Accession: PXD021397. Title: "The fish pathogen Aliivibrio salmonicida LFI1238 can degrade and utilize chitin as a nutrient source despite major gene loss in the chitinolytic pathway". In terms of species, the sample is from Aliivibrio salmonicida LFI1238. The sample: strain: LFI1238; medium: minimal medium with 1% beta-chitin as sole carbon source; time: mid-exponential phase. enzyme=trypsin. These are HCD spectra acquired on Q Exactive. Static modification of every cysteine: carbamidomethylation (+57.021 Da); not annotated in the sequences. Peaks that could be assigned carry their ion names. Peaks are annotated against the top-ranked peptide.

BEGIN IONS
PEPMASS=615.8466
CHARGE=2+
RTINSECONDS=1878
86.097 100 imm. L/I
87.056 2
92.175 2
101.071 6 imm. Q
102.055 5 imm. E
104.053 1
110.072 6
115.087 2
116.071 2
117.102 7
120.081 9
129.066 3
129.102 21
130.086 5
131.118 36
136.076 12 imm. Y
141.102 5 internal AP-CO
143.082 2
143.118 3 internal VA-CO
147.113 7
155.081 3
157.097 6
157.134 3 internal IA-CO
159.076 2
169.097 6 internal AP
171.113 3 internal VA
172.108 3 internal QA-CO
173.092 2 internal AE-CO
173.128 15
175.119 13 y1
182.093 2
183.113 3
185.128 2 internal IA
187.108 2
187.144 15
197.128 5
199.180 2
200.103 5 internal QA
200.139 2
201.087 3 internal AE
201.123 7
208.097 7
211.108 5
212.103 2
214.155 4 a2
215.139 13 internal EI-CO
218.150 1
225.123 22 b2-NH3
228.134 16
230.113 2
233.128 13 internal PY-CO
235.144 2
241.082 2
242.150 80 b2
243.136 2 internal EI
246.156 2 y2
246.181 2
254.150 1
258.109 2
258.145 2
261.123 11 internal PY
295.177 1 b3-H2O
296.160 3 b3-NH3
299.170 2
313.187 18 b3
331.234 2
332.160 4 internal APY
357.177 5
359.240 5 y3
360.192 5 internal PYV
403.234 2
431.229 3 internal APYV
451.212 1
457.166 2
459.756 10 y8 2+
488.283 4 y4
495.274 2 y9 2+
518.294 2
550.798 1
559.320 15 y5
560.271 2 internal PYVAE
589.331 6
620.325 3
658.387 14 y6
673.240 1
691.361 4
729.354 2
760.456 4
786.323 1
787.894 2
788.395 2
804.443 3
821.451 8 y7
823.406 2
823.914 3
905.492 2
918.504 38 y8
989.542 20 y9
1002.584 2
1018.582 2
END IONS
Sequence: LQAPYVAEIAR
Match probability: 99%
Chemical formula: C56H91N15O16
Matched intensity: 64%
Bonds covered: 9 of 10
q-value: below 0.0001
Protein match: Penicillin-binding protein 1A (mrcA, B6EM36)
Location: 259-269
Taxon: Aliivibrio salmonicida
Residues whose order the peaks leave open: L1-Q2